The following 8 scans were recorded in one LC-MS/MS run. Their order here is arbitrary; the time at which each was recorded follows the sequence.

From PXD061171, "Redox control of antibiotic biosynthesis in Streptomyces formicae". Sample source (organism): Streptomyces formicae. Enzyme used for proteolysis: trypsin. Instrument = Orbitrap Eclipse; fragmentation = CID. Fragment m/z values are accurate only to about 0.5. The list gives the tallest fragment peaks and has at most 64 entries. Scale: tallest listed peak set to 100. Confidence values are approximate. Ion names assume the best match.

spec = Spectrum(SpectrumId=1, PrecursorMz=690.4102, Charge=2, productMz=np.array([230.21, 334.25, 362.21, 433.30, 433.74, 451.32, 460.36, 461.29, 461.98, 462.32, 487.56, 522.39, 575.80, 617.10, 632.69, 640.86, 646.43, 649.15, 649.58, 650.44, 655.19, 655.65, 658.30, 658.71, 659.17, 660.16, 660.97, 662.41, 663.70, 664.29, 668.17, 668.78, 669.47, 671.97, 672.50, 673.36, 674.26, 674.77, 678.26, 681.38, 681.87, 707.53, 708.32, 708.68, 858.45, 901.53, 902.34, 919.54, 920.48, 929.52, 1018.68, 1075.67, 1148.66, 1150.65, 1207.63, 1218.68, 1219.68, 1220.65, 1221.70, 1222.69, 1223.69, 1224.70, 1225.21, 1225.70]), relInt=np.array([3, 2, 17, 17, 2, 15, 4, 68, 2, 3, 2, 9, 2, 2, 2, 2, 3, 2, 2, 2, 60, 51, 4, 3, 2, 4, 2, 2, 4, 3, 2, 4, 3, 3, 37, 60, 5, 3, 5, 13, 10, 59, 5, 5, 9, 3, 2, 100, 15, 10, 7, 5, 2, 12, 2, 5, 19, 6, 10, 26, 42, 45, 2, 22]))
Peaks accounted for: 334.25 -> a1; 362.21 -> b1; 433.30 -> a2 or y1-H2O; 451.32 -> y1; 460.36 -> y6²⁺; 461.29 -> b2; 522.39 -> y2; 650.44 -> y3; 673.36 -> b4; 674.26 -> b4 M+1; 681.38 -> p-H2O²⁺; 707.53 -> y4; 858.45 -> b6; 919.54 -> y6; 920.48 -> y6 M+1; 929.52 -> b7; 1018.68 -> y7
Match: (+304.21)-GVPDGQAK(+304.21)
Confidence: secure
Elution time: 46.1 minutes

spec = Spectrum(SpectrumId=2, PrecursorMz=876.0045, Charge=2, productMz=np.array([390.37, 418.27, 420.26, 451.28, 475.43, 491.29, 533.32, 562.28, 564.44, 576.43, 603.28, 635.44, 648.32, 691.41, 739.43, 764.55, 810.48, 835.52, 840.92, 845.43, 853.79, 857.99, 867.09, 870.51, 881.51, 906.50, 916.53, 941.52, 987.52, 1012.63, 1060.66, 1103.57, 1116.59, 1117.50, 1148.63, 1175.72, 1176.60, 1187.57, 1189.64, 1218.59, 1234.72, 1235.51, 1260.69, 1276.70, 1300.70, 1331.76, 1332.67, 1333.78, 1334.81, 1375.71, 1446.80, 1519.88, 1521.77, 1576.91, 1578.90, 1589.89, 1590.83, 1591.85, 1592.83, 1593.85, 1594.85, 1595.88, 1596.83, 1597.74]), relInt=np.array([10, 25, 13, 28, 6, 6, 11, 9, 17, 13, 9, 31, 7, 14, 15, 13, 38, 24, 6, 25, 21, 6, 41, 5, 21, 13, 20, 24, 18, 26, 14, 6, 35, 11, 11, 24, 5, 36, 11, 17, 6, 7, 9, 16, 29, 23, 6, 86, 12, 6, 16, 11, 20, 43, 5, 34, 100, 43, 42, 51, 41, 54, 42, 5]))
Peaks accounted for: 390.37 -> a1; 418.27 -> b1; 475.43 -> b2; 576.43 -> b3; 603.28 -> y5; 739.43 -> b4; 810.48 -> b5; 867.09 -> p-H2O²⁺; 870.51 -> y8; 881.51 -> b6; 941.52 -> y9; 1012.63 -> y10; 1148.63 -> b9; 1175.72 -> y11; 1176.60 -> y11 M+1; 1276.70 -> y12; 1333.78 -> y13; 1334.81 -> y13 M+1; 1576.91 -> b13
Match: (+304.21)-LGTYAAPAVSLLDR
Confidence: secure
Elution time: 88.5 minutes

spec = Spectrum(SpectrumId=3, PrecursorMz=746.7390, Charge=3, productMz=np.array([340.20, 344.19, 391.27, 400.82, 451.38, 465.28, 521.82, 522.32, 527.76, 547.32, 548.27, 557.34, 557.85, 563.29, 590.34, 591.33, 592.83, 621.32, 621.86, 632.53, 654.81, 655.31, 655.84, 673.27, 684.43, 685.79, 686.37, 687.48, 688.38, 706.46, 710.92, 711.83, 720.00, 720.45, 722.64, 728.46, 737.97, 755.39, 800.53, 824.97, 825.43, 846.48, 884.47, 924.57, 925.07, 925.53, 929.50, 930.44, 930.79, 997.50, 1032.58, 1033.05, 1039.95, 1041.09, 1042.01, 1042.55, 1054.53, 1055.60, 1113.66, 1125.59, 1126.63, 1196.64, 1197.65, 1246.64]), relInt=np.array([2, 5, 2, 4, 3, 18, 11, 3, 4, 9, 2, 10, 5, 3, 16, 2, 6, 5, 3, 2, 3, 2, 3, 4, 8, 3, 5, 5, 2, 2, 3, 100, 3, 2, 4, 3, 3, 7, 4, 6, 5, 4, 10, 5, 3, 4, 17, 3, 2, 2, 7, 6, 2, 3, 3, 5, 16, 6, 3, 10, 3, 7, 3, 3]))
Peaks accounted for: 391.27 -> y3; 465.28 -> b6²⁺; 521.82 -> b7²⁺; 527.76 -> y10²⁺; 547.32 -> y5; 548.27 -> y5 M+1; 557.34 -> b8²⁺; 563.29 -> y11²⁺; 590.34 -> b3; 591.33 -> b3 M+1; 592.83 -> b9²⁺; 655.31 -> y13²⁺; 684.43 -> y6; 711.83 -> y14-NH3²⁺; 720.00 -> y14²⁺; 755.39 -> y7; 800.53 -> b5; 824.97 -> y16²⁺; 846.48 -> b14²⁺; 884.47 -> y8; 924.57 -> b16²⁺; 929.50 -> b6; 930.44 -> b6 M+1; 997.50 -> y9; 1032.58 -> b18²⁺; 1042.55 -> b7; 1054.53 -> y10; 1055.60 -> y10 M+1; 1113.66 -> b8; 1125.59 -> y11; 1126.63 -> y11 M+1; 1196.64 -> y12; 1197.65 -> y12 M+1
Match: (+304.21)-AVDPLEIAAGLEAHGVTDR
Confidence: secure
Elution time: 92.1 minutes

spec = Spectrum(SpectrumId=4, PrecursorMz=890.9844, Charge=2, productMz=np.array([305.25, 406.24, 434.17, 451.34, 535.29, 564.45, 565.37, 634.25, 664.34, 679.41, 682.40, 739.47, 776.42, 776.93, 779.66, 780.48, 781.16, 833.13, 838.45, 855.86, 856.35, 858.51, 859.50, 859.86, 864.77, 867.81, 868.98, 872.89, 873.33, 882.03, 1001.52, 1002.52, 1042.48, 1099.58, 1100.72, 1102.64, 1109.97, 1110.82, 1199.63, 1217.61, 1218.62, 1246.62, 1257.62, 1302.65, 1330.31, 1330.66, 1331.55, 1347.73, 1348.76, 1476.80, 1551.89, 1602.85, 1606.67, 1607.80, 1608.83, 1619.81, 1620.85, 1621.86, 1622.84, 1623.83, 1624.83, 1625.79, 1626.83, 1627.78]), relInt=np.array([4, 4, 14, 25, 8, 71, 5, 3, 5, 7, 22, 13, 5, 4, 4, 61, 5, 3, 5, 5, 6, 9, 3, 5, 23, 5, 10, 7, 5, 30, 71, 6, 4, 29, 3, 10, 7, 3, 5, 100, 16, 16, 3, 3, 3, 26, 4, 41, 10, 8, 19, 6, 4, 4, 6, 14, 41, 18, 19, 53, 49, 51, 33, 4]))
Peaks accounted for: 406.24 -> a1; 434.17 -> b1; 451.34 -> y1; 535.29 -> b2; 564.45 -> y2; 565.37 -> y2 M+1; 664.34 -> b3-H2O; 679.41 -> y3; 682.40 -> b3; 739.47 -> b4; 780.48 -> y4; 858.51 -> a5; 882.03 -> p-H2O²⁺; 1001.52 -> b6; 1002.52 -> b6 M+1; 1042.48 -> y6; 1099.58 -> y7; 1100.72 -> y7 M+1; 1102.64 -> b7; 1199.63 -> b8-H2O; 1217.61 -> b8; 1218.62 -> b8 M+1; 1246.62 -> y8; 1302.65 -> a9; 1330.66 -> b9; 1331.55 -> b9 M+1; 1347.73 -> y9; 1348.76 -> y9 M+1
Match: (+304.21)-ETFGFDTDLK(+304.21)
Confidence: secure
Elution time: 80.4 minutes

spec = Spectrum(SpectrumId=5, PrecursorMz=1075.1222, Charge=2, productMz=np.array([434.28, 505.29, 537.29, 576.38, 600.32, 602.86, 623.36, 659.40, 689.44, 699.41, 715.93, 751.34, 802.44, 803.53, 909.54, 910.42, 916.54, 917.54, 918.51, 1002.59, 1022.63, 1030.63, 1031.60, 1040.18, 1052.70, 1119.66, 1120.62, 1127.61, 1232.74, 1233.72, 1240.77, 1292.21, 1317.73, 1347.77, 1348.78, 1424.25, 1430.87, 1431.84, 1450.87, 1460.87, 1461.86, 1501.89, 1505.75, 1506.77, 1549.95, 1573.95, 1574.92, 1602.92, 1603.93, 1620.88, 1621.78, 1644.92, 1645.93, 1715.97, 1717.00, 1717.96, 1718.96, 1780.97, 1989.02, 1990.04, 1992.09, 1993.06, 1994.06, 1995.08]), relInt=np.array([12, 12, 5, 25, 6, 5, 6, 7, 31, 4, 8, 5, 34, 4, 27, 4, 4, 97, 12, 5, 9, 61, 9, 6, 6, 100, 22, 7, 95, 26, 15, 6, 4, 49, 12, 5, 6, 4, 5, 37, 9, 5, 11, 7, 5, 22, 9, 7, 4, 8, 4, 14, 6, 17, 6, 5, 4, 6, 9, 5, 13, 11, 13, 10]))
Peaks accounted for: 434.28 -> b1; 505.29 -> b2; 576.38 -> b3; 600.32 -> y5; 689.44 -> b4; 699.41 -> y6; 802.44 -> b5; 803.53 -> b5 M+1; 909.54 -> y8; 910.42 -> y8 M+1; 917.54 -> b6; 918.51 -> b6 M+1; 1002.59 -> a7; 1022.63 -> y9; 1030.63 -> b7; 1031.60 -> b7 M+1; 1119.66 -> y10; 1120.62 -> y10 M+1; 1127.61 -> b8; 1232.74 -> y11; 1233.72 -> y11 M+1; 1240.77 -> b9; 1347.77 -> y12; 1348.78 -> y12 M+1; 1450.87 -> b11; 1460.87 -> y13; 1461.86 -> y13 M+1; 1549.95 -> b12; 1573.95 -> y14; 1574.92 -> y14 M+1; 1602.92 -> b13-H2O; 1603.93 -> b13-H2O M+1; 1620.88 -> b13; 1621.78 -> b13 M+1; 1644.92 -> y15; 1645.93 -> y15 M+1; 1715.97 -> y16; 1717.00 -> y16 M+1; 1780.97 -> b14
Match: (+304.21)-EAALLDLPLPLVAC(+57.02)PPR
Confidence: secure
Elution time: 104.5 minutes

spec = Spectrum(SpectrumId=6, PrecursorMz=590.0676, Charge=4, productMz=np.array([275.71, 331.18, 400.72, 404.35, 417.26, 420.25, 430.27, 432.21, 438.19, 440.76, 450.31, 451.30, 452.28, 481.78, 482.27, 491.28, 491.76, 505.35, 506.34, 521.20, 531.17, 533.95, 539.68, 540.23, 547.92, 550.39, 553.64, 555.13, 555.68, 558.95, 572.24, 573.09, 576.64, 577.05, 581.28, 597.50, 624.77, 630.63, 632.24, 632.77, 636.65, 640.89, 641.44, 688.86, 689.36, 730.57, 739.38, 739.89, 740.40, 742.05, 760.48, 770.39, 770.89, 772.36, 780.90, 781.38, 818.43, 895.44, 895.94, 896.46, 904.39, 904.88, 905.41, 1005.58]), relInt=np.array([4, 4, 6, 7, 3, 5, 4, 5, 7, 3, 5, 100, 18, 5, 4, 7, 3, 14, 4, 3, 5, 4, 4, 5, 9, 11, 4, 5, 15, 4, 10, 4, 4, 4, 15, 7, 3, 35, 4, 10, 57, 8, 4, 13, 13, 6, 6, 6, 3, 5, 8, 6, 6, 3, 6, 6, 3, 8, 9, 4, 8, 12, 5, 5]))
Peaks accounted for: 404.35 -> b1; 451.30 -> y1; 452.28 -> y1 M+1; 505.35 -> b2; 506.34 -> b2 M+1; 547.92 -> y8²⁺; 550.39 -> y2; 632.77 -> b9²⁺; 640.89 -> y9²⁺; 688.86 -> b10²⁺; 739.38 -> b11²⁺; 742.05 -> y11²⁺; 770.39 -> y12²⁺; 895.44 -> b15-H2O²⁺; 904.88 -> b15²⁺
Match: (+304.21)-VTPSEGSDWLTTGGDVK(+304.21)
Confidence: secure
Elution time: 76.3 minutes

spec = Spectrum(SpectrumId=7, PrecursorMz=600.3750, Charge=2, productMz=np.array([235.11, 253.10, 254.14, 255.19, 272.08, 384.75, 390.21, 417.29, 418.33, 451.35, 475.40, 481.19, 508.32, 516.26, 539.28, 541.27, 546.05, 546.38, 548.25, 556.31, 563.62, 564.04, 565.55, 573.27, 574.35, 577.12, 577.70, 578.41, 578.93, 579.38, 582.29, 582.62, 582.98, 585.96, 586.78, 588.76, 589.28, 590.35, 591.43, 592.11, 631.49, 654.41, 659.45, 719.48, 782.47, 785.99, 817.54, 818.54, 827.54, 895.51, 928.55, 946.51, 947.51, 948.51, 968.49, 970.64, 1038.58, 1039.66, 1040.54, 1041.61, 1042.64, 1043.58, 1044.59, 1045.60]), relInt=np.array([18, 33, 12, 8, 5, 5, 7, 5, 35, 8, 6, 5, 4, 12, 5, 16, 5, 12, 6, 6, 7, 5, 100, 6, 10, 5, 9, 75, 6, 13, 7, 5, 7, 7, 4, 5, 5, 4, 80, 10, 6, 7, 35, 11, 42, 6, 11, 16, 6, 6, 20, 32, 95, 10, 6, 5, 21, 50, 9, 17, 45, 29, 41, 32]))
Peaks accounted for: 272.08 -> y2; 418.33 -> b1; 475.40 -> b2; 541.27 -> y5; 546.38 -> b3; 591.43 -> p-H2O²⁺; 631.49 -> a4; 654.41 -> y6; 659.45 -> b4; 782.47 -> y8; 827.54 -> b6; 928.55 -> b7
Match: (+304.21)-LGALPATPR
Confidence: secure
Elution time: 64.4 minutes

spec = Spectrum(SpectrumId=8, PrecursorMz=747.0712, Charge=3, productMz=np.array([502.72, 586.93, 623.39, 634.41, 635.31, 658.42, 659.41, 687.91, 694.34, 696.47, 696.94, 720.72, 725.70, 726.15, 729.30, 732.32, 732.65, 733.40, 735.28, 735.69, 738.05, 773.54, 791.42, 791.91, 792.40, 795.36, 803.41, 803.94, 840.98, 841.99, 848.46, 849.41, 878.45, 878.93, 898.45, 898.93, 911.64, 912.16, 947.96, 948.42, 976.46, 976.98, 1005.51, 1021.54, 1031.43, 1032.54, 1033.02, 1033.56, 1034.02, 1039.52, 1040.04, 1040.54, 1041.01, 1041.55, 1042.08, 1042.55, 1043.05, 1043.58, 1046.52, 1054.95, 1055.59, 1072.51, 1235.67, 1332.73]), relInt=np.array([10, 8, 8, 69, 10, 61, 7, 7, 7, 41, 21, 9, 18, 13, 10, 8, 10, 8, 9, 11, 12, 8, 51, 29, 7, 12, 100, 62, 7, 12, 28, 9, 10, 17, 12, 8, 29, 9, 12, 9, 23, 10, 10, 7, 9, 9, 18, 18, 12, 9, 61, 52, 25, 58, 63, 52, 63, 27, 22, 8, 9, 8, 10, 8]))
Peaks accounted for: 502.72 -> b6²⁺; 634.41 -> b3; 635.31 -> b3 M+1; 658.42 -> y6; 659.41 -> y6 M+1; 696.47 -> y12²⁺; 733.40 -> b4; 773.54 -> y7; 791.42 -> b11²⁺; 803.41 -> y14²⁺; 841.99 -> b12²⁺; 848.46 -> b5; 849.41 -> b5 M+1; 898.45 -> b13²⁺; 947.96 -> b14²⁺; 976.46 -> b15²⁺; 1033.02 -> b16²⁺; 1072.51 -> y10; 1235.67 -> y11
Match: (+304.21)-TLDVDRYNGQDTIVGLR
Confidence: secure
Elution time: 70.1 minutes